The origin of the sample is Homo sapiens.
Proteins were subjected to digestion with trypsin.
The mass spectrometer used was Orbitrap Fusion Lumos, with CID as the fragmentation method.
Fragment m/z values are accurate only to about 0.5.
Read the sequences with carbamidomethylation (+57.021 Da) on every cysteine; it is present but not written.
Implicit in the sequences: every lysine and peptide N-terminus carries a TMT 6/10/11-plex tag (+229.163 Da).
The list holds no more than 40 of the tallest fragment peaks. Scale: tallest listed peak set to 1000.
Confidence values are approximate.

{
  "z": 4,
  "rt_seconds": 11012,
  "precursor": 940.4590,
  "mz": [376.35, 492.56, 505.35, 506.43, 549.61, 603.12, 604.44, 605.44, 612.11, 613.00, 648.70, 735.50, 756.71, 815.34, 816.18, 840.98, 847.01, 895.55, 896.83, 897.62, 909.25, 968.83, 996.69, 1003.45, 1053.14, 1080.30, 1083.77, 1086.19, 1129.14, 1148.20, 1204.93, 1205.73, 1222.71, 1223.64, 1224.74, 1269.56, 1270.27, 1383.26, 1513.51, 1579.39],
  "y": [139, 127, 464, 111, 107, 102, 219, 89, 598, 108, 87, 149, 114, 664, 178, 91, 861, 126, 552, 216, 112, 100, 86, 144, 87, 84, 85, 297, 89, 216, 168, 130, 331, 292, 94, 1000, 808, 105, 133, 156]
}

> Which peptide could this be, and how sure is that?
LTVHGFVNPTSFVYGSNDENEPETCMVEK
ID confidence: confident

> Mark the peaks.
y1 376.35 | b7(2+) 492.56 | y2 505.35 | y2 13C 506.43 | b8(2+) 549.61 | y3 604.44 | y3 13C 605.44 | y8(2+) 612.11 | b10(2+) 648.70 | y4 735.50 | b13(2+) 815.34 | y5 895.55 | b14(2+) 896.83 | b16(2+) 968.83 | y6 996.69 | b20(2+) 1204.93 | y8 1222.71 | y8 13C 1223.64 | b21(2+) 1269.56

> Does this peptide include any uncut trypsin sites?
There are none.

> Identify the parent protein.
Integrin alpha-4 (ITGA4, P13612), residues 776 to 804.